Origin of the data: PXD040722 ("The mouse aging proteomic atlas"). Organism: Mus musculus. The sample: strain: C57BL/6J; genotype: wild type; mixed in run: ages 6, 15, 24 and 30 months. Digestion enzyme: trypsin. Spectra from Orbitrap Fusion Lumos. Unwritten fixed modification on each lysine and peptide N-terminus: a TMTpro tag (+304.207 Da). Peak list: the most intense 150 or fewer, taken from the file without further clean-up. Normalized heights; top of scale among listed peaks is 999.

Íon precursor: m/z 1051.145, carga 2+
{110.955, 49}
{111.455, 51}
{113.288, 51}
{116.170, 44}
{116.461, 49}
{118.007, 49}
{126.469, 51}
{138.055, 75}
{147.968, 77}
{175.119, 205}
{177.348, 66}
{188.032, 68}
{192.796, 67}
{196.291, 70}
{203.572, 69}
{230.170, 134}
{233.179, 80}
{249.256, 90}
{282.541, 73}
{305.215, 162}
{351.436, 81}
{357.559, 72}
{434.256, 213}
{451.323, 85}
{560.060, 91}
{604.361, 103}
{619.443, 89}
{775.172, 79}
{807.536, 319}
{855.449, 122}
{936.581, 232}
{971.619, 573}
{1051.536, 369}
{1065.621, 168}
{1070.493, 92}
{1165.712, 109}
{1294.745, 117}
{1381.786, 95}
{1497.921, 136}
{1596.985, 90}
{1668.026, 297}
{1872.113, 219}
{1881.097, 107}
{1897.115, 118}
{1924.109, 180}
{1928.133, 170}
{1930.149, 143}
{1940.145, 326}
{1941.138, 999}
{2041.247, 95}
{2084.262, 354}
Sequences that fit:
* EAVKEESIKR, 99%
PTMs: only the fixed ones; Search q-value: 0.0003
Fragment matches:
y1 175.119
y4 807.536
y5 936.581
y6 1065.621
y7 1497.921
y8 1596.985
y9 1668.026
b1 434.256
b3 604.361
b5 1165.712
b6 1294.745
b7 1381.786
intact tag 305.215